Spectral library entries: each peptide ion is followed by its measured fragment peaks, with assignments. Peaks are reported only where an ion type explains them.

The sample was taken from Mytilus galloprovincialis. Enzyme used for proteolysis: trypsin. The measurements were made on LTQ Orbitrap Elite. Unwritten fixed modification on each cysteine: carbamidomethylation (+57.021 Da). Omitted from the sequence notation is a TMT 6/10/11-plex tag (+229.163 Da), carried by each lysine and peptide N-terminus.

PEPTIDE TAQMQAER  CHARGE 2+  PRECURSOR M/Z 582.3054
102.055 12 immonium E
104.053 14 immonium M
158.092 9 y1-NH3
175.119 60 y1
230.170 100 intact tag
331.218 13 b1
402.255 15 b2
530.313 72 b3
634.298 10 y5
661.354 39 b4
762.352 9 y6
789.419 31 b5
833.392 22 y7
860.449 12 b6
Est. probability: 0.99